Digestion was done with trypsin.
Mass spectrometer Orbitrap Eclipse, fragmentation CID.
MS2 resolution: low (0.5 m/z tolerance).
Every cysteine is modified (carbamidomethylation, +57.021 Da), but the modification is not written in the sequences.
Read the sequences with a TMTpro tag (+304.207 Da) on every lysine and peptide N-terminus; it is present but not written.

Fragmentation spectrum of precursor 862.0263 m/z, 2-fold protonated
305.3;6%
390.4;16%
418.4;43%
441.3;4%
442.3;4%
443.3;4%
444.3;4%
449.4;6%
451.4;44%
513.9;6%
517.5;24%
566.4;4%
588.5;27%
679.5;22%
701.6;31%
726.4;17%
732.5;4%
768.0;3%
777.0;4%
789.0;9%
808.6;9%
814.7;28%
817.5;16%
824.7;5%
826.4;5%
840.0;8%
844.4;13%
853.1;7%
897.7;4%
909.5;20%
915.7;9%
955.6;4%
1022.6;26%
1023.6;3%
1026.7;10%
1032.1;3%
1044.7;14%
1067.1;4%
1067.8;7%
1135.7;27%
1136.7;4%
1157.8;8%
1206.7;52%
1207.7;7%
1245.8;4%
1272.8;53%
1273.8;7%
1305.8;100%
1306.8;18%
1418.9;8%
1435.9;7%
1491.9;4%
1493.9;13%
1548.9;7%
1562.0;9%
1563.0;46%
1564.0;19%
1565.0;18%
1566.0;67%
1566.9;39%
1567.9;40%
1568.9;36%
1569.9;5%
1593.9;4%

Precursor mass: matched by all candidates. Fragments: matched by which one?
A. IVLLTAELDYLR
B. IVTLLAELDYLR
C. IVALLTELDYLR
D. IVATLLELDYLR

C. Per candidate, the matched b and y ions number 15 for A, 15 for B, 20 for C and 16 for D.

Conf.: 90%
Ion assignments: y11 at 1305.8 | b9 at 1272.8 | y10 at 1206.7 | y3 at 451.4 | b1 at 418.4 | b4 at 701.6 | b5 at 814.7 | b3 at 588.5 | y9 at 1135.7 | y8 at 1022.6 | b2 at 517.5 | y5 at 679.5 | y7 at 909.5 | y11+i at 1306.8 | a1 at 390.4 | b7 at 1044.7 | b7-H2O at 1026.7 | y6 at 808.6 | b6 at 915.7 | b8 at 1157.8 | b10-NH3 at 1418.9 | y10+i at 1207.7 | b9+i at 1273.8 | b11 at 1548.9 | precursor-H2O²⁺ at 853.1 | b10 at 1435.9 | y9+i at 1136.7 | y4 at 566.4 | b6-H2O at 897.7 | y8+i at 1023.6